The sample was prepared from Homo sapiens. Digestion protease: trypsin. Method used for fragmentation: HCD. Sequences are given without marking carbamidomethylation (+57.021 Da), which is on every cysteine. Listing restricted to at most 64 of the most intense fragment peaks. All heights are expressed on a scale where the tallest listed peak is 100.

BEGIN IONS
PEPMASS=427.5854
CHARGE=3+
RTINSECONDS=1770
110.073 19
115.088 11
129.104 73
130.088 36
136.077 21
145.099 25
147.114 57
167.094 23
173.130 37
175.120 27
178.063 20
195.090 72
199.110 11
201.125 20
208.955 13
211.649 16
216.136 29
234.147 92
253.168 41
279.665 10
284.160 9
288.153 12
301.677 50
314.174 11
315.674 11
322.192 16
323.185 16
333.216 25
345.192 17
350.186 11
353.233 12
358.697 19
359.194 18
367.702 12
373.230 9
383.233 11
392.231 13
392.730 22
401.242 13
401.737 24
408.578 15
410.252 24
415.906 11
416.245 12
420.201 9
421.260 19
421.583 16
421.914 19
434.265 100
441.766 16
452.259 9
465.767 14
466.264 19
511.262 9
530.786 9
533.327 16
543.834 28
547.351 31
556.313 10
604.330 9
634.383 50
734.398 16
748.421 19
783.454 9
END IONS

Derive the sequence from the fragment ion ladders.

A precursor at m/z 427.5854 with charge 3+ means a neutral mass of 1279.734 Da.

The y-ion series, read from the C-terminus, with a start of 19.018 (water plus a proton):
y1 147.114: +128.096 = K
y2 234.147: +87.033 = S
y3 333.216: +99.069 = V
y4 434.265: +101.049 = T
y5 547.351: +113.086 = L/I
y6 634.383: +87.032 = S
y7 748.421: +114.038 = N
Step from the last y ion to MH+: 532.32 = a stretch of undetermined residues

Take a proton (1.007) as the start and read the b series from the N-terminus:
b2 195.090: +194.083 = tentatively G + H, order unknown
b3 323.185: +128.095 = K
b5 533.327: +210.142 = tentatively L/I + P, order unknown
b7 734.398: +201.071 = tentatively N + S, order unknown

These singly charged ions give only part of the sequence: [gap 194.083]K[gap 210.142]NSLTVSK. I and L are not distinguished.

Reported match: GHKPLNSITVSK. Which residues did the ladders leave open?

194.083 Da is GH, whose residues add up to 194.080.
210.142 Da is PL, whose residues add up to 210.137.
Its calculated mass is 1279.725 Da, and the precursor gives 1279.734.

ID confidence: very high
Interpreted peaks:
110.073: H immonium
129.104: y1-H2O
130.088: y1-NH3
147.114: y1
167.094: a2
173.130: SI-CO internal
195.090: b2
201.125: SI internal
216.136: y2-H2O
234.147: y2
315.674: b6-NH3 2+
323.185: b3
333.216: y3
358.697: b7-H2O 2+
359.194: b7-NH3 2+
367.702: b7 2+
401.242: SITV internal
408.578: y11 3+
421.583: precursor-H2O 3+
421.914: precursor-NH3 3+
434.265: y4
465.767: b9-H2O 2+
533.327: b5
543.834: y10 2+
547.351: y5
634.383: y6
734.398: b7
748.421: y7